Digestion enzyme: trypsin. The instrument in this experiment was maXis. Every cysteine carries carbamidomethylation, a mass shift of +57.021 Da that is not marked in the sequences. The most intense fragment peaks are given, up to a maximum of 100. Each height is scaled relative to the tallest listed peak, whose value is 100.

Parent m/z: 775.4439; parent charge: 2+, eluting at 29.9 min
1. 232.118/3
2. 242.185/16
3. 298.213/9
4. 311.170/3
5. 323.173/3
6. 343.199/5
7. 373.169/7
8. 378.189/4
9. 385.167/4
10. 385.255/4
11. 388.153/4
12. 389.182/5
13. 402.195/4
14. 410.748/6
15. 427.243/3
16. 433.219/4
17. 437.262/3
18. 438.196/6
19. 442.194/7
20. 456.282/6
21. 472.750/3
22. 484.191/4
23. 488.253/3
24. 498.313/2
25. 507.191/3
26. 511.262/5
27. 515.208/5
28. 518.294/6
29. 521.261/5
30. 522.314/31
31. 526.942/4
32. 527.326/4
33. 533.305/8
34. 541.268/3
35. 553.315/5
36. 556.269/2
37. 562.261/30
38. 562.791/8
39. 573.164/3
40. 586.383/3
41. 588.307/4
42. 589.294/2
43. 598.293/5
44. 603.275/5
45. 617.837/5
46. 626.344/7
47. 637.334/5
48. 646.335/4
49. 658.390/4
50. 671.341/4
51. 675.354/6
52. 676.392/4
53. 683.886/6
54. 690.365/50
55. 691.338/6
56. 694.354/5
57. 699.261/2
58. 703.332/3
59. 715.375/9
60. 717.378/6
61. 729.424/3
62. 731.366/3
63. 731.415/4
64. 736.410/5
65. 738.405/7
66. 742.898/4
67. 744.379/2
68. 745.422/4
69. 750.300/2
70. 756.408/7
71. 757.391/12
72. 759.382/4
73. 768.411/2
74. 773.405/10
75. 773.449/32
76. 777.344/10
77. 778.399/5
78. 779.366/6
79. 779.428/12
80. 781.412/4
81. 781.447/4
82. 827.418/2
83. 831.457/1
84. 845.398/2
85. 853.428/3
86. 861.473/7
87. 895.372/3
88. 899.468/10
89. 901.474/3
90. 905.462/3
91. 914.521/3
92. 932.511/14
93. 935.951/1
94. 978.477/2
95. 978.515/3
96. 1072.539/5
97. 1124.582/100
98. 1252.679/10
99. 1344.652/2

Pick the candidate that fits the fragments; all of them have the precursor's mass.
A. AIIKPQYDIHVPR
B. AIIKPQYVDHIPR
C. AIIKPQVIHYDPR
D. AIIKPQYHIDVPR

Candidate B, AIIKPQYVDHIPR.

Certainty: 99%
Peak labels: b3 at 298.213 | y3 at 385.255 | internal PQY at 389.182 | internal PQYV at 488.253 | y4 at 522.314 | y9 2+ at 562.791 | internal PQYVD at 603.275 | y10-H2O 2+ at 617.837 | y5 at 637.334 | y12-NH3 2+ at 731.415 | y6 at 736.410 | y7 at 899.468 | y9 at 1124.582 | y10 at 1252.679